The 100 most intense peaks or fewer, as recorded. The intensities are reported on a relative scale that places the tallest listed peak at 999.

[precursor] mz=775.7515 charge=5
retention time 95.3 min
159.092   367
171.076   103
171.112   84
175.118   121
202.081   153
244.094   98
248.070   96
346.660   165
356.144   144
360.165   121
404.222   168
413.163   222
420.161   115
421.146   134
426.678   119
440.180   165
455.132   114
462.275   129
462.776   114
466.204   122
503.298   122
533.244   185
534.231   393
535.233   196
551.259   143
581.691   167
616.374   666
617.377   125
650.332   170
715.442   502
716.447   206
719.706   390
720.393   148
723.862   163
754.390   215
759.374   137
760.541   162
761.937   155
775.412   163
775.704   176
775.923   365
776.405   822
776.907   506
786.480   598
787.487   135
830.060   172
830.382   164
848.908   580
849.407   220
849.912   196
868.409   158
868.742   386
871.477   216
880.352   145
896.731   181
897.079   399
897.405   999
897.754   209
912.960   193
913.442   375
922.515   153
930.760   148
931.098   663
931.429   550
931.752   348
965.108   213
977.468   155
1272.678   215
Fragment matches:
| m/z | ion |
|---|---|
| 175.118 | y1 |
| 404.222 | y3 |
| 503.298 | y4 |
| 616.374 | y5 |
| 715.442 | y6 |
| 786.480 | y7 |
| 462.275 | y8²⁺ |
| 650.332 | y11²⁺ |
| 723.862 | y12²⁺ |
| 848.908 | y14²⁺ |
| 912.960 | y15²⁺ |
| 830.060 | y20³⁺ |
| 897.079 | y22³⁺ |
| 930.760 | y23³⁺ |
| 244.094 | b2 |
| 551.259 | b5 |
| 420.161 | b4-H2O |
| 421.146 | b4-NH3 |
| 533.244 | b5-H2O |
| 534.231 | b5-NH3 |
| 360.165 | b6-H2O²⁺ |
| 880.352 | b7-NH3 |
| 440.180 | b7-H2O²⁺ |
| 171.112 | AV internal |
| 202.081 | SN internal |
| 248.070 | C(cam)S internal |
| 159.092 | imm(W) |
| 462.776 | y8²⁺ M+1 |
| 535.233 | b5-NH3 M+1 |
| 617.377 | y5 M+1 |
| 716.447 | y6 M+1 |
| 787.487 | y7 M+1 |
| 849.407 | y14²⁺ M+1 |
| 849.912 | y14²⁺ M+2 |
Plausible peptides:
1) QDGHLWC(cam)STTSNYEQDQKYSFC(cam)TDHAVLVQTR | 99%
Mods: carbamidomethylation on C7 and carbamidomethylation on C22 | Calculated monoisotopic mass: 3873.7111 Da | Share of listed intensity explained: 45% | From protein: Fibronectin (Fn1, P11276) | Observed mass: 3873.721 Da

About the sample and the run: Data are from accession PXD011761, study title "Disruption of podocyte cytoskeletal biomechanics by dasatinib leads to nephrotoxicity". This sample is of Mus musculus origin. Sample details: strain: conditionally immortalized mouse podocyte line; material: differentiated podocytes (cultured cells); treatment: dasatinib; dose: 2 µM; time: 1 h treatment; extract: phosphotyrosine immunoprecipitation, in-gel trypsin digest. The sample was digested using trypsin. The data come from Q Exactive.